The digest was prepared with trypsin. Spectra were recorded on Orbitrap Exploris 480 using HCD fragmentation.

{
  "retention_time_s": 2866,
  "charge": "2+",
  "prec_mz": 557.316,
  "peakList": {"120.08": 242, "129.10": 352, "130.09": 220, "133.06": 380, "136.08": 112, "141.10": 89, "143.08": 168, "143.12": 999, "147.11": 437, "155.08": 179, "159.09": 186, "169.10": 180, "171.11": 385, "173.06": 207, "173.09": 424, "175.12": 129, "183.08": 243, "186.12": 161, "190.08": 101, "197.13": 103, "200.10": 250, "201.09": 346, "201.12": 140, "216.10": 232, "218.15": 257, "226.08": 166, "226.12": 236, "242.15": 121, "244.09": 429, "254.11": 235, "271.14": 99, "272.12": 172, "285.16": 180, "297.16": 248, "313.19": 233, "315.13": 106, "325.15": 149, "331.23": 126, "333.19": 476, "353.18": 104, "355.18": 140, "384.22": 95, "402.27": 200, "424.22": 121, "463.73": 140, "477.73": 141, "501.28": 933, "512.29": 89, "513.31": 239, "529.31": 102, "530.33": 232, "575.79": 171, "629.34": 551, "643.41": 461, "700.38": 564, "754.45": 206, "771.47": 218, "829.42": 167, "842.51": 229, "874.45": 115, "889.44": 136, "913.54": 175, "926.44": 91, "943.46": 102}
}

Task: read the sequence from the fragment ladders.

Precursor at m/z 557.316 and 2+, hence neutral mass 1112.617 Da.

The y ladder begins at 19.018 (water plus a proton) and is read from the C-terminus:
y1 147.11: +128.09 = K
y2 218.15: +71.04 = A
y3 331.23: +113.08 = L/I
y4 402.27: +71.04 = A
y5 530.33: +128.06 = Q
y6 643.41: +113.08 = L/I
y7 771.47: +128.06 = Q
y8 842.51: +71.04 = A
y9 913.54: +71.03 = A
Going from the last y ion to the whole peptide (MH+): 200.08 = a gap consistent with A + E

b ladder as read from the N-terminus, with a proton (1.007) as the base:
b2 201.09: +200.08 = a gap consistent with A + E
b3 272.12: +71.03 = A

Together the steps give <gap 200.08>AAQLQALAK, with each open stretch written as its mass. L stands for leucine or isoleucine, which have the same mass.

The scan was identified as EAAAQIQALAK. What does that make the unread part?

- EA: calculated 200.080, observed 200.08
The peptide's calculated mass is 1112.619 Da.

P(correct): 99%
Peak assignments: y1-H2O (129.10), y1-NH3 (130.09), y1 (147.11), a2 (173.09), b2-H2O (183.08), b2 (201.09), y2-NH3 (201.12), y2 (218.15), b3-H2O (254.11), int. AAQ (271.14), b3 (272.12), int. AQI (313.19), b4-H2O (325.15), y3 (331.23), int. AAQI (384.22), y4 (402.27), y5-NH3 (513.31), y5 (530.33), y6 (643.41), y7-NH3 (754.45), y7 (771.47), y8 (842.51), y9 (913.54)
Likely co-fragmented peptide: GLNEAGAPAWK/2 at m/z 557.29, with b2 (171.11), b3 (285.16), y2 (333.19), y4 (501.28), y6 (629.34), y7 (700.38), y8 (829.42), y9 (943.46)